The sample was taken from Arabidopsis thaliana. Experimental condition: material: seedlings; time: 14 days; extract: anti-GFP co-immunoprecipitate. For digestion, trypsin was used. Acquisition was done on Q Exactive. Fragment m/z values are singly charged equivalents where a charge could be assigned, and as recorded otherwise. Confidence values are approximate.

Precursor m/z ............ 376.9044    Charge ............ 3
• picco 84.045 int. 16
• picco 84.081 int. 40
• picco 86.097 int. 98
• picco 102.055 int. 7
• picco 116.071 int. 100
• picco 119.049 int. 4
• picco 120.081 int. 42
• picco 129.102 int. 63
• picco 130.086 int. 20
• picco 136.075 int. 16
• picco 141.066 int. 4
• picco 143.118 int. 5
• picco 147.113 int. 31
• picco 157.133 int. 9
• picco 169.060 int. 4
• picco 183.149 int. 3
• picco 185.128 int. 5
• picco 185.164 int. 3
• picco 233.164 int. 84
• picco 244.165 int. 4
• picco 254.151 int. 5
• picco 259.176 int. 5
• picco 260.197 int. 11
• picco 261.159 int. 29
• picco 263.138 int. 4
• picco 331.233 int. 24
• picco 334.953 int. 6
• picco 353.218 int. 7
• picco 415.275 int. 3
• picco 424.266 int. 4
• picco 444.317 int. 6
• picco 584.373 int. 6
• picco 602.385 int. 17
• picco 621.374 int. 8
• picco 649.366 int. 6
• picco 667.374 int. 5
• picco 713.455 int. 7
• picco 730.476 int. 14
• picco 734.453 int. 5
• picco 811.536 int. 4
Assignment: EGLVKGTLALK
Probability correct: 99%
Modified residues: none
Matched intensity: 51%
Backbone bonds with an ion: 7 of 10
Precursor neutral mass: 1127.691 Da
Order not fixed by the main ion series: E1-L3, G6-T7
Assignments: imm. L/I at 86.097, y1-H2O at 129.102, imm. K-NH3 at 84.081, y1 at 147.113, y3 at 331.233, y1-NH3 at 130.086, y6 at 602.385, imm. E-H2O at 84.045, y7 at 730.476, y2 at 260.197, y7-NH3 at 713.455, a1 at 102.055, y4 at 444.317, y6-H2O at 584.373, b7-H2O at 667.374, b2-H2O at 169.060, y8-H2O at 811.536, y8^2 at 415.275